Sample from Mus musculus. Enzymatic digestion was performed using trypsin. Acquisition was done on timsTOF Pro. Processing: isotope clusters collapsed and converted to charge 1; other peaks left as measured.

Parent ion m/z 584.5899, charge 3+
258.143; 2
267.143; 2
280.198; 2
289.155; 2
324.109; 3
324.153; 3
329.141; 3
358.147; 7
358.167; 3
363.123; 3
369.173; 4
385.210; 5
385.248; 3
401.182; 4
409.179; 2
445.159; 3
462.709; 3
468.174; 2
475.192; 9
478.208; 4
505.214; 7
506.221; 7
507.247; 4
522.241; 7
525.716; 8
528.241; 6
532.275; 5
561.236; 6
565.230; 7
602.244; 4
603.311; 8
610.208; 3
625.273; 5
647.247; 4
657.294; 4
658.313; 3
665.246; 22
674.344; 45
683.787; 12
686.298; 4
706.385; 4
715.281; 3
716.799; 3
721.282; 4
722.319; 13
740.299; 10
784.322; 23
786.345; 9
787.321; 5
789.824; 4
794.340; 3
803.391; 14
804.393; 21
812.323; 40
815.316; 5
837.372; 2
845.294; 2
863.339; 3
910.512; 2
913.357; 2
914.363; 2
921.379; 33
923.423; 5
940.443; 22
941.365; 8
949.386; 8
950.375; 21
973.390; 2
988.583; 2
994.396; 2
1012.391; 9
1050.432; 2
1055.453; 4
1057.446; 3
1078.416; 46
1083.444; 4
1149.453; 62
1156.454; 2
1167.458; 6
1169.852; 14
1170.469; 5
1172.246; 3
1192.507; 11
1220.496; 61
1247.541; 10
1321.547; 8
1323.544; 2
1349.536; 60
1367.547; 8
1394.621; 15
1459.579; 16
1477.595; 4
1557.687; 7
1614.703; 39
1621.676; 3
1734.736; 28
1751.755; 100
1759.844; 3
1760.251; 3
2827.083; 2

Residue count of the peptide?
The peptide has 14 residues.

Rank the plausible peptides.
1. HGYFC[Carbamidomethyl]FHEAAEQQK - near certain, 99%

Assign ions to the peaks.
258.143 = y2-NH3, 358.147 = b3, 475.192 = b7²⁺, 505.214 = b4, 532.275 = y4, 603.311 = y5, 647.247 = b5-H2O, 665.246 = b5, 674.344 = y6, 784.322 = a6, 794.340 = b13-H2O²⁺, 803.391 = y7, 812.323 = b6, 921.379 = a7, 923.423 = y8-NH3, 940.443 = y8, 949.386 = b7, 1050.432 = a8, 1078.416 = b8, 1149.453 = b9, 1192.507 = a10, 1220.496 = b10, 1247.541 = y10, 1321.547 = a11, 1349.536 = b11, 1394.621 = y11, 1459.579 = b12-H2O, 1477.595 = b12, 1557.687 = y12, 1614.703 = y13, 1751.755 = prec

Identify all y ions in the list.
y4, y5, y6, y7, y8, y10, y11, y12 and y13.

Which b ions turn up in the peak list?
b3, b4, b5, b6, b7, b8, b9, b10, b11 and b12.